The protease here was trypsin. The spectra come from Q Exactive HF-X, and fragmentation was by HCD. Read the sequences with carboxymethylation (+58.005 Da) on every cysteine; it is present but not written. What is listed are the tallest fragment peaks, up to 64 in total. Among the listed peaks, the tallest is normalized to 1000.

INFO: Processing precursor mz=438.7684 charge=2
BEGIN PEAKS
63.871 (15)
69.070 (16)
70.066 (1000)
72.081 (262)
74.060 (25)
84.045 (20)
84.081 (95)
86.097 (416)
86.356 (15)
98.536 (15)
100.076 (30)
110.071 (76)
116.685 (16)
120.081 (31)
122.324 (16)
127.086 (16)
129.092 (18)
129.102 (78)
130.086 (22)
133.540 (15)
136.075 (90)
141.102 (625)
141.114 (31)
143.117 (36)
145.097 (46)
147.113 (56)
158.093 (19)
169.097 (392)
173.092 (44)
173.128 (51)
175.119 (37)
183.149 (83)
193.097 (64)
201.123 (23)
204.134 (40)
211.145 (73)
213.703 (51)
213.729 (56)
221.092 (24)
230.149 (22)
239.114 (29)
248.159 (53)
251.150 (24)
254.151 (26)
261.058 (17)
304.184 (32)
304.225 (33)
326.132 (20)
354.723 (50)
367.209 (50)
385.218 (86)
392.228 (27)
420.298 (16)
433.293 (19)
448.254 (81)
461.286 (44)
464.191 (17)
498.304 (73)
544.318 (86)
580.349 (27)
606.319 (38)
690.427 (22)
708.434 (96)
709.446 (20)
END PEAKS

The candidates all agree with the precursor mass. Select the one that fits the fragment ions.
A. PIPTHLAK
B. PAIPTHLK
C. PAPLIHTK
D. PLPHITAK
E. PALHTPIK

Answer: C

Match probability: 0.95
Fragment annotation: 70.066 imm P, 74.060 imm T, 84.081 imm K-NH3, 86.097 imm L/I, 110.071 imm H, 129.102 y1-H2O, 130.086 y1-NH3, 141.102 a2, 147.113 y1, 169.097 b2, 183.149 int(PL-CO), 211.145 int(PL), 230.149 y2-H2O, 239.114 int(HT), 248.159 y2, 251.150 int(IH), 354.723 y6^2, 367.209 y3-H2O, 385.218 y3, 461.286 int(PLIH), 498.304 y4, 690.427 y6-H2O, 708.434 y6